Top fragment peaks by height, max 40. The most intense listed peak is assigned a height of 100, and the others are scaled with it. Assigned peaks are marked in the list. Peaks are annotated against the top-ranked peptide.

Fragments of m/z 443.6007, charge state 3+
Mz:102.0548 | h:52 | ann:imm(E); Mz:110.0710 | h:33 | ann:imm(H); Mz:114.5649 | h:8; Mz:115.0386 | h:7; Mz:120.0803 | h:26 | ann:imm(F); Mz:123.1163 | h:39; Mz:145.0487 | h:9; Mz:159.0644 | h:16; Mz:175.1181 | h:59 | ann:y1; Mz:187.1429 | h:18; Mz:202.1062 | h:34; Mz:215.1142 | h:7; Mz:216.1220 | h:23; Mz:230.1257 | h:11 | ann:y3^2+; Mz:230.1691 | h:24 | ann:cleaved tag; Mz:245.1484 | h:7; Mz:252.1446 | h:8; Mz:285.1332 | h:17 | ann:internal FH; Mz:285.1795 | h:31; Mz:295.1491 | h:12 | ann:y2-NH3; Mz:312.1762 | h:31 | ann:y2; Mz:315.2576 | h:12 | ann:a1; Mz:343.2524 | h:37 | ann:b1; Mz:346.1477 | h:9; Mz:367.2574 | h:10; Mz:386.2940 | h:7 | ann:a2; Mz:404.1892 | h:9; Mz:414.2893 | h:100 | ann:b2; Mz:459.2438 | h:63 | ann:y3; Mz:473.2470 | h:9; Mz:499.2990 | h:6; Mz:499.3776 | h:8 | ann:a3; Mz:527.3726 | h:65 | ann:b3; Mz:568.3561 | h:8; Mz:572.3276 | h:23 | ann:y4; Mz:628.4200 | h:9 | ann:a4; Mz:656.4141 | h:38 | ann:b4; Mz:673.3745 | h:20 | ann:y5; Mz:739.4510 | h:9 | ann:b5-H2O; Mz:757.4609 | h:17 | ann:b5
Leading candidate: [+229.1629]-IALETLFHR
Confidence: near certain, 99%
Chemical formula: C59[13C]4H102N15[15N]O15
Calculated monoisotopic mass: 1327.7815 Da
Error: -0.9 ppm
Intensity explained: 72%
Cleavages seen: 8 of 8
Protein's organism: Nematostella vectensis
Precursor neutral mass: 1327.780 Da
Order not fixed by the main ion series: none

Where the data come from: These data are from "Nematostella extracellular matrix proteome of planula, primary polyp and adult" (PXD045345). Organism of origin: Nematostella vectensis. Sample details: material: decellularized mesoglea (extracellular matrix). Cleaved with trypsin. Spectra were acquired on Q Exactive.